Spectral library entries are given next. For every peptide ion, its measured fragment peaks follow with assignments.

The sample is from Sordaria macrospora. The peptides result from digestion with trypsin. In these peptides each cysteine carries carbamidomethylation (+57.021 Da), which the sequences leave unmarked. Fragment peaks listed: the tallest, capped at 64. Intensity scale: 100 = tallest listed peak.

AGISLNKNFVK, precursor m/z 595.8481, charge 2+
84.081   14 (Imm-K-NH3)
86.097   100 (Imm-L/I)
95.832   2
101.071   2 (a2+)
120.081   17 (Imm-F)
129.066   5 (b2+)
129.102   21 (y1-H2O+)
130.086   21 (y1-NH3+)
143.118   6 (internal GI-CO)
147.113   35 (y1+)
171.113   2 (internal GI)
173.128   10 (internal IS-CO)
197.643   3
201.123   10 (internal IS)
214.155   2 (a3+)
242.150   12 (b3+)
243.146   4 (internal NK)
246.182   12 (y2+)
258.144   2 (internal GIS)
311.171   12 (b4-H2O+)
315.165   2 (internal SLN)
329.181   10 (b4+)
361.187   5 (internal NFV)
393.250   8 (y3+)
396.259   4
424.255   2 (b5-H2O+)
431.760   3 (y7++)
442.268   2 (b5+)
459.261   6
470.272   2 (internal LNKN)
475.276   27 (y8++)
489.280   4 (y4-H2O+)
490.267   2 (y4-NH3+)
504.253   2 (internal NKNF)
507.291   13 (y4+)
531.815   9 (y9++)
539.287   2 (b6-NH3+)
557.303   3
560.328   9 (y10++)
586.296   2
586.836   2 (precursor-H2O++)
587.322   3
603.319   3
635.388   12 (y5+)
655.472   2
684.399   3 (b7+)
699.379   2
704.371   7
716.407   2
732.389   2
749.429   38 (y6+)
769.394   2
781.426   2 (b8-NH3+)
798.448   16 (b8+)
803.432   11
862.511   21 (y7+)
874.471   2
914.506   3
917.513   2
928.491   4 (b9-NH3+)
932.517   8 (y8-NH3+)
945.516   23 (b9+)
949.546   65 (y8+)
1044.588   10 (b10+)
Match probability: 0.99

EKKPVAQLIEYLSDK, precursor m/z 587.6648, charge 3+
129.102   33 (y1-H2O+)
130.086   5 (y1-NH3+)
136.075   24 (Imm-Y)
138.055   22
147.113   17 (y1+)
155.081   7
169.133   9 (internal PV-CO)
170.092   6
187.145   9
196.484   6
197.128   10 (internal PV)
199.180   9
200.103   13 (internal AQ)
202.053   6
215.139   11 (internal IE-CO)
219.080   6
240.134   13 (b2-H2O+)
243.133   9 (internal IE)
244.165   5
262.140   12 (y2+)
265.118   4 (internal EY-CO)
268.165   7 (internal PVA)
293.112   6 (internal EY)
304.701   4
319.197   7
349.172   49 (y3+)
365.143   4
368.226   10 (b3-H2O+)
396.221   5 (internal PVAQ)
406.196   7 (internal IEY)
424.771   6
425.267   8
439.268   4
462.255   24 (y4+)
481.311   6
536.352   3
564.347   12 (b5-H2O+)
607.390   11
623.343   3
625.318   50 (y5+)
635.386   5 (b6-H2O+)
637.406   5
676.379   5
728.407   9
736.350   20 (y6-H2O+)
746.418   7
754.360   100 (y6+)
763.450   12 (b7-H2O+)
781.450   9 (b7+)
831.512   10
837.409   7
838.409   14
841.495   5
867.444   65 (y7+)
876.530   14 (b8-H2O+)
894.536   8 (b8+)
913.526   19
929.518   6
956.508   18
959.530   5
960.541   13
980.531   26 (y8+)
1061.585   9
1092.559   4
Match probability: 0.99

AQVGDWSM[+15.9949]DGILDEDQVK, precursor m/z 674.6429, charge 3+
143.118   4
147.113   10 (y1+)
159.091   11 (Imm-W)
166.050   3
183.076   16 (b2-NH3+)
183.112   4
200.103   48 (b2+)
212.139   8
229.118   7 (internal LD)
235.074   2 (internal SM[+15.9949])
240.134   5
244.093   6 (internal DQ)
245.077   6 (internal DE)
246.181   5 (y2+)
263.068   2 (internal M[+15.9949]D)
299.171   8 (b3+)
301.805   11
320.092   2 (internal M[+15.9949]DG)
350.099   4 (internal SM[+15.9949]D)
356.228   3 (y3-H2O+)
357.213   5 (y3-NH3+)
360.103   3 (internal DED)
374.239   6 (y3+)
383.159   2
395.264   4
407.123   6 (internal SM[+15.9949]DG)
423.711   4 (y7++)
430.208   3
453.207   3 (b5-H2O+)
471.215   7 (b5+)
474.199   4
488.163   9 (internal DEDQ)
489.265   10 (y4+)
492.212   2
536.180   2 (internal DWSM[+15.9949])
587.228   3
591.385   5
600.297   5 (y5-H2O+)
601.245   6
603.833   27
616.839   4
618.307   29 (y5+)
625.847   9
638.420   3
657.298   5 (b6+)
700.305   6
715.324   4 (y6-H2O+)
733.332   84 (y6+)
820.467   12
834.545   21
846.419   100 (y7+)
864.316   2
931.386   2
949.393   2
959.510   10 (y8+)
967.530   17
1016.524   11 (y9+)
1045.406   6 (b10-H2O+)
1063.413   17 (b10+)
1131.552   14 (y10+)
1148.497   2 (a11+)
1158.477   4 (b11-H2O+)
1176.496   3 (b11+)
1365.604   3
Match probability: 0.99

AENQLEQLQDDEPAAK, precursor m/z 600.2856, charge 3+
129.066   9
129.103   11 (y1-H2O+)
130.086   7 (y1-NH3+)
131.118   5
147.113   12 (y1+)
155.082   3
169.097   3 (internal PA)
173.092   13 (a2+)
197.128   9
201.087   15 (b2+)
218.150   12 (y2+)
225.123   7
226.082   9 (internal EN-H2O)
240.098   11 (internal EQ-H2O)
240.134   10 (internal PAA)
242.150   11 (internal QL)
243.109   25 (internal NQ)
244.093   9 (internal EN)
258.109   8 (internal EQ)
289.187   4 (y3+)
308.159   4
311.172   3
315.128   7 (b3+)
332.154   6
353.183   7 (internal QLE-H2O)
356.191   12 (internal NQL)
371.193   12 (internal QLE)
373.208   23
386.239   78 (y4+)
426.165   9 (b4-NH3+)
428.195   7 (y8-H2O++)
443.189   23 (b4+)
468.215   4
485.236   7 (internal ENQL)
497.273   14 (y5-H2O+)
511.251   7
515.281   18 (y5+)
522.219   5
539.245   9 (b5-NH3+)
556.272   27 (b5+)
596.267   4
630.309   25 (y6+)
651.257   3
667.306   4 (b6-H2O+)
668.285   10 (b6-NH3+)
678.358   13
685.321   16 (b6+)
702.352   4
745.337   100 (y7+)
748.340   13
790.403   13
795.365   5 (b7-H2O+)
796.341   13 (b7-NH3+)
812.345   11
813.374   20 (b7+)
838.387   20
855.391   17 (y8-H2O+)
856.368   46 (y8-NH3+)
873.393   54 (y8+)
889.477   5
895.418   4
896.443   4
926.450   5 (b8+)
986.478   22 (y9+)
Match probability: 0.99

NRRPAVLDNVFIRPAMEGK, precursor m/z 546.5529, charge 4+
169.097   8 (internal PA)
173.092   15
175.119   7
186.123   18 (y2-H2O+)
187.108   7 (y2-NH3+)
199.180   10
204.134   60 (y2+)
214.130   4 (b3++)
227.176   4
229.119   3 (internal LD)
230.077   5 (internal DN)
301.821   6
315.168   9 (y3-H2O+)
325.190   4
333.176   4 (y3+)
424.716   4
438.273   6
453.253   4 (b8-NH3++)
507.292   5
518.297   3
524.785   5 (y9++)
568.324   13 (b10++)
574.328   5 (y10++)
575.311   4
578.319   21 (b5-NH3+)
613.307   6
618.307   4
632.304   13 (y6+)
677.384   17 (b6-NH3+)
689.353   4
693.402   3
738.379   14
745.396   3 (y13++)
745.890   4
771.380   4 (y7-NH3+)
788.401   5 (y7+)
807.492   3 (b7+)
845.435   3
846.425   4
851.423   4
852.480   4
866.434   16
901.495   9 (y8+)
902.478   7
905.486   6 (b8-NH3+)
922.514   67 (b8+)
980.419   6
1019.523   5 (b9-NH3+)
1030.546   7 (y9-H2O+)
1036.564   36 (b9+)
1048.557   7 (y9+)
1058.527   6
1107.644   16
1282.701   15 (b11+)
1534.857   6 (b13-NH3+)
1537.904   4
1823.019   17 (a16+)
1851.020   21 (b16+)
1952.061   52 (a17+)
1980.059   100 (b17+)
2009.092   8 (a18+)
2037.074   41 (b18+)
2055.096   31
2183.185   84 (precursor+)
Match probability: 0.99